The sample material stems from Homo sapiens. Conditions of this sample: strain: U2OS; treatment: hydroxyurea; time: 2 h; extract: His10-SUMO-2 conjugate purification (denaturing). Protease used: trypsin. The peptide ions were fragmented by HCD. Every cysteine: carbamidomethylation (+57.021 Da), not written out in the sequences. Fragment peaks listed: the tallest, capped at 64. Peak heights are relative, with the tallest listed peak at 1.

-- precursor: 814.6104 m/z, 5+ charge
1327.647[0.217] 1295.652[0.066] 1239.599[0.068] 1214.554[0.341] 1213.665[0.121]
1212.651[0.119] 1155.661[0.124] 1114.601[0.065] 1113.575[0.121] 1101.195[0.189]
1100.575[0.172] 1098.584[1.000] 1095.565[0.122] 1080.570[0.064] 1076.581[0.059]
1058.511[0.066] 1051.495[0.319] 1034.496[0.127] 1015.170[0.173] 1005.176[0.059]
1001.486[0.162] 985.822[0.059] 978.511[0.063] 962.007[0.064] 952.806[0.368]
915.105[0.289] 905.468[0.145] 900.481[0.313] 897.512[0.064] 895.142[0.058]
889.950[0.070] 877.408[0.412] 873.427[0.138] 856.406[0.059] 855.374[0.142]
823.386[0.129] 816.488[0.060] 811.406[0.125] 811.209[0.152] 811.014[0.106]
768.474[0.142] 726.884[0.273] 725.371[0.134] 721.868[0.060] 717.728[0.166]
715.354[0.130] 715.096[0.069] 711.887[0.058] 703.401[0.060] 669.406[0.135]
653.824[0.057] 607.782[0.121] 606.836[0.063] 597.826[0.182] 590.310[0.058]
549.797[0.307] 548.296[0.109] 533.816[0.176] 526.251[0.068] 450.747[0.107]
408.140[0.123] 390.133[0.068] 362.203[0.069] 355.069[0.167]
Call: VRVINSVEESVLLYCHSSEGN(+0.98)KDPSSDLHLLLDQSK [likely] / VRVINSVEESVLLYCHSSEGNKDPSSDLHLLLDQSK isolated at M+1 [unlikely]
A deamidated peptide is hard to tell from a heavier isotope of the unmodified one.
Source protein: E3 SUMO-protein ligase ZNF451 (ZNF451, Q9Y4E5) | Location: 388-423 | Taxon: Homo sapiens | Measured neutral mass: 4068.016 Da
Assigned peaks, assuming the first:
* 362.203 = y3
* 533.816 = y9++
* 548.296 = b10-H2O++
* 590.310 = y5
* 597.826 = b11-H2O++
* 606.836 = b11++
* 669.406 = b6
* 703.401 = y6
* 726.884 = y13++
* 768.474 = b7
* 811.014 = precursor-H2O^5
* 811.209 = precursor-NH3^5
* 811.406 = precursor-NH3^5 isotope
* 816.488 = y7
* 823.386 = y22+++
* 897.512 = b8
* 1015.170 = y27+++
* 1095.565 = b10-H2O
* 1101.195 = y29+++
* 1113.575 = b10
* 1212.651 = b11
* 1213.665 = b11 isotope